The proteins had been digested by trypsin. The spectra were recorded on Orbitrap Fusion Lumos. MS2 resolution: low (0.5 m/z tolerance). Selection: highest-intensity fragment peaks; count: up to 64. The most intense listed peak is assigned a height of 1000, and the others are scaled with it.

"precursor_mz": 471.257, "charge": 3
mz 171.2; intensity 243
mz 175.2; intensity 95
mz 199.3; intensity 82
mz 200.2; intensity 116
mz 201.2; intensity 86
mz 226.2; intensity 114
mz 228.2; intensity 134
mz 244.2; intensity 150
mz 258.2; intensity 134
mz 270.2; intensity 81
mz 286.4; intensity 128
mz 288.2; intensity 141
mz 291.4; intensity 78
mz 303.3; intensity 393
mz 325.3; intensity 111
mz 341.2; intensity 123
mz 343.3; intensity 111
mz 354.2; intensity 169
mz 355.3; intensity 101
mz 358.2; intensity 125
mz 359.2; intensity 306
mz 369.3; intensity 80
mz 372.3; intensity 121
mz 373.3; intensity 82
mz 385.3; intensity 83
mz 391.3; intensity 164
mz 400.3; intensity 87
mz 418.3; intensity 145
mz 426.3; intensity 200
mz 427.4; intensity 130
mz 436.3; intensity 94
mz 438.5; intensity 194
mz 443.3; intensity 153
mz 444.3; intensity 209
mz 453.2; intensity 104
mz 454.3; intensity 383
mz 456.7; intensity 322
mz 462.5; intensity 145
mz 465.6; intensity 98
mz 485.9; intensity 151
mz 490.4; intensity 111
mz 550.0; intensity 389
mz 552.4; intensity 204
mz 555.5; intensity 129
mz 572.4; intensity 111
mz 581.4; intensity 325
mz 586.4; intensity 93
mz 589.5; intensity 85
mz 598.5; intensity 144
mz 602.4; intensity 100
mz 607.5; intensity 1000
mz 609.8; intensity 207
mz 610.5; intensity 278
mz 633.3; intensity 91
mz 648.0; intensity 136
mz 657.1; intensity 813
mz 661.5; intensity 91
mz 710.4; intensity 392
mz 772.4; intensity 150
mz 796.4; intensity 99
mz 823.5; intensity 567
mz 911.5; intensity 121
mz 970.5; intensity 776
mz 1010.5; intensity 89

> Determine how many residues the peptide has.
A total of 11 residues.

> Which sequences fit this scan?
VVDKFLEYDKR [firm, 99%]

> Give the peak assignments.
175.2 (y1), 303.3 (y2), 418.3 (y3), 581.4 (y4), 291.4 (y4++), 710.4 (y5), 823.5 (y6), 970.5 (y7), 485.9 (y7++), 550.0 (y8++), 607.5 (y9++), 657.1 (y10++), 199.3 (b2), 589.5 (b5), 555.5 (b9++), 610.5 (b10-H2O++), 171.2 (a2), 465.6 (p-H2O+++)

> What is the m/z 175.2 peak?
mz=175.2; ion=y1; description=the last residue (R), charge 1+

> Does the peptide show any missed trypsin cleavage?
2; cleavage was missed after K4 and K10.